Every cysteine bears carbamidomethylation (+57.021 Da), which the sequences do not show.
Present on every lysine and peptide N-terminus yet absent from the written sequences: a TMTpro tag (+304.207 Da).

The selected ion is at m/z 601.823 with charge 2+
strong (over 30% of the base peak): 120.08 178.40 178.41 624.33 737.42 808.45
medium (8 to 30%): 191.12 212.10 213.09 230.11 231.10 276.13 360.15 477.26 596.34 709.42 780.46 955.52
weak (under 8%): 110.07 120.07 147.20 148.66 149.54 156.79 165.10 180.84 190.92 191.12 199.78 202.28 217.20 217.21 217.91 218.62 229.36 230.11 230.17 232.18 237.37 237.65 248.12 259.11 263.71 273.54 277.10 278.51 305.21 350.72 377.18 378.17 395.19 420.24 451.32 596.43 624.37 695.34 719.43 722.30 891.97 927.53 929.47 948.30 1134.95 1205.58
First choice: DGFLAFQT [very high]
Explained intensity: 64% | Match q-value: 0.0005 | Protein: Trafficking protein particle complex subunit 1 (TRAPPC1, Q9Y5R8) | Protein positions: 59-66 | Protein's organism: Homo sapiens | Measured neutral mass: 1201.631 Da | Order taken from the database: none
Ion assignments:
- 120.07: y1
- 248.12: y2
- 395.19: y3
- 420.24: b1
- 477.26: b2
- 624.33: b3
- 737.42: b4
- 808.45: b5
- 955.52: b6
- 230.11: y2-H2O
- 231.10: y2-NH3
- 377.18: y3-H2O
- 378.17: y3-NH3
- 596.34: a3
- 709.42: a4
- 780.46: a5
- 927.53: a6
- 276.13: int FQ
- 120.08: immonium F
- 305.21: cleaved tag

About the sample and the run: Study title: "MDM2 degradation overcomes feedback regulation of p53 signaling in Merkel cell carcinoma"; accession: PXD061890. Source species: Homo sapiens. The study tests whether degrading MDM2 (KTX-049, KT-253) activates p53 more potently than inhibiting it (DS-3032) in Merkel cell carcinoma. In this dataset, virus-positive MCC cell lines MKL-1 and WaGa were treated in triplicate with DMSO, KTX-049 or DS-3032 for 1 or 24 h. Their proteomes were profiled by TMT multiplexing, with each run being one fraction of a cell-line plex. The peptides come from proteins digested with trypsin. Acquired on Orbitrap Fusion Lumos with HCD.